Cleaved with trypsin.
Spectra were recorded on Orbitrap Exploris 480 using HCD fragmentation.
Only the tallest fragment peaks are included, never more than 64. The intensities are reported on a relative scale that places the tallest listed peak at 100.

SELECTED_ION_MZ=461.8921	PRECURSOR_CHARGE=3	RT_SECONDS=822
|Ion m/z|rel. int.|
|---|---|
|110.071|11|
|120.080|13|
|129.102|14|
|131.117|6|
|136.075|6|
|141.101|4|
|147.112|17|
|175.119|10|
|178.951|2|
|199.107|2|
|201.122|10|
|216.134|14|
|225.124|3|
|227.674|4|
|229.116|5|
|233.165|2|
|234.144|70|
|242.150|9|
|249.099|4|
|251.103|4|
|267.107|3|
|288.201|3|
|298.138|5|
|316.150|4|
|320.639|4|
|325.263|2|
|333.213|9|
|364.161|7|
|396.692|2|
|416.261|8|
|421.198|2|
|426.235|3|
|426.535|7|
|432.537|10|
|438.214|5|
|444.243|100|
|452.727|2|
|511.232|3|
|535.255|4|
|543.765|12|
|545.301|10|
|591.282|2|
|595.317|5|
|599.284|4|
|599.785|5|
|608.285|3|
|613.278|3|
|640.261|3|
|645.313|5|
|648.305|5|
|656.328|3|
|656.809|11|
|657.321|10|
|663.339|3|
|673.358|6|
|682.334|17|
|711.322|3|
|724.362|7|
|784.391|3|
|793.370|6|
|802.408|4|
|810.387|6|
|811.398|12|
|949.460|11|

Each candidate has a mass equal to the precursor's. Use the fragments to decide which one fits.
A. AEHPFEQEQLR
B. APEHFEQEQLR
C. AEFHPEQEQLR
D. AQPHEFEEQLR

The answer is B. The counts of b and y ions that match are 9 for A, 12 for B, 8 for C and 5 for D.

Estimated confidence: high
Ion assignments: 110.071 immonium H, 120.080 immonium F, 141.101 a2, 175.119 y1, 288.201 y2, 298.138 b3, 364.161 int. PEH, 416.261 y3, 438.214 y10 3+, 535.255 y8-NH3 2+, 543.765 y8 2+, 545.301 y4, 599.284 y9-H2O 2+, 599.785 y9-NH3 2+, 608.285 y9 2+, 648.305 y10-NH3 2+, 656.328 y5-NH3, 656.809 y10 2+, 673.358 y5, 711.322 b6, 784.391 y6-H2O, 802.408 y6, 949.460 y7